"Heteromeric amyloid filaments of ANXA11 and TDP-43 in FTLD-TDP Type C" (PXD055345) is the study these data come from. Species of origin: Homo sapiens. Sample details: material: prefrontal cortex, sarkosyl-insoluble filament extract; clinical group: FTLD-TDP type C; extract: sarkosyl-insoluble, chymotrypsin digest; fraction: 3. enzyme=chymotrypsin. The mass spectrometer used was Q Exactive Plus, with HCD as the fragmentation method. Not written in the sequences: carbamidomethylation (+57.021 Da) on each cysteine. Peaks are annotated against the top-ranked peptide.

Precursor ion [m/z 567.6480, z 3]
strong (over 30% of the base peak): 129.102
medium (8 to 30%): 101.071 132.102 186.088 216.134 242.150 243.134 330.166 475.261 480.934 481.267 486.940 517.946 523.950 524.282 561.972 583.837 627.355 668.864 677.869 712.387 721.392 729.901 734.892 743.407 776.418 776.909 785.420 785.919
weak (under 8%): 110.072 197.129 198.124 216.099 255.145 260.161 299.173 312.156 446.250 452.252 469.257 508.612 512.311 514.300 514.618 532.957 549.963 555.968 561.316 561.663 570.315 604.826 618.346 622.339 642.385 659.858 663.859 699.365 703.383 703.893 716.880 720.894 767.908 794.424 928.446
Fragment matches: 101.07 = Q immonium, 110.07 = H immonium, 132.10 = y1, 186.09 = internal GQ, 198.12 = b2-H2O, 216.10 = internal SQ, 216.13 = b2, 242.15 = y2-H2O, 243.13 = y2-NH3, 255.15 = b3-H2O, 260.16 = y2, 299.17 = internal GQL, 330.17 = y3-NH3, 514.30 = b5, 561.97 = prec-NH3(3+), 583.84 = b11(2+), 618.35 = b12-H2O(2+), 627.36 = b12(2+), 668.86 = b13-H2O(2+), 677.87 = b13(2+), 712.39 = b14-H2O(2+), 721.39 = b14(2+), 734.89 = y14-NH3(2+), 743.41 = y14(2+), 776.42 = b15-H2O(2+), 776.91 = b15-NH3(2+), 785.42 = b15(2+), 785.92 = b15(2+) M+1
Best hit: SKGQLKTKASHSTSQL, confident
Modified residues: none
Molecular formula: C71H125N23O25
Calculated mass: 1699.9217 Da
Mass error: +0.3 ppm
Intensity explained: 52%
Species: Homo sapiens
Precursor neutral mass: 1699.922 Da
Order taken from the database: S1-K2, G3-L5, K6-H11